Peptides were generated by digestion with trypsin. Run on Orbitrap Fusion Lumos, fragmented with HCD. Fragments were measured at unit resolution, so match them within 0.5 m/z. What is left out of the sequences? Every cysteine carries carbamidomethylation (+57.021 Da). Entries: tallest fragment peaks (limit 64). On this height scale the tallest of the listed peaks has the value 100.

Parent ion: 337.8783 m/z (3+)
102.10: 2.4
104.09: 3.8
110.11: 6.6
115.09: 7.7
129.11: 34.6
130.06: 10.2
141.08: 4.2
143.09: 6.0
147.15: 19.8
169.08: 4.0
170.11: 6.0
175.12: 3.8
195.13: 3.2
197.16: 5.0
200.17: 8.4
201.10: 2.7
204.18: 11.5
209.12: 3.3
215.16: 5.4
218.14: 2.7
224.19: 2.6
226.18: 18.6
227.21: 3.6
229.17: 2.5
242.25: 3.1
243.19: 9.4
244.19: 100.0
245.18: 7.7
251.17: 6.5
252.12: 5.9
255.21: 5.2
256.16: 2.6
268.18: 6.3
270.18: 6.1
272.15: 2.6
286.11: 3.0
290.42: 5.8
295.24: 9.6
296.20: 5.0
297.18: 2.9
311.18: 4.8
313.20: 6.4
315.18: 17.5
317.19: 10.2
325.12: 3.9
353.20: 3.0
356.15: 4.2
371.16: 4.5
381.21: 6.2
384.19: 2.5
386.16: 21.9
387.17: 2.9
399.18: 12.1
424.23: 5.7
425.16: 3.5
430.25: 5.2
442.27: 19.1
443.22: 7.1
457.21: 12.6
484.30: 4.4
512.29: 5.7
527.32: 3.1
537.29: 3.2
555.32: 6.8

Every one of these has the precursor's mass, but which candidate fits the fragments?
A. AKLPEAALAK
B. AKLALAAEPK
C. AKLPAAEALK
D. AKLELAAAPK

D

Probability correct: 99%
Fragment assignments:
129.11 y1-H2O
147.15 y1
200.17 b2
226.18 y2-H2O
244.19 y2
295.24 b3-H2O
313.20 b3
315.18 y3
386.16 y4
387.17 y4+i
442.27 b4
443.22 b4+i
457.21 y5
555.32 b5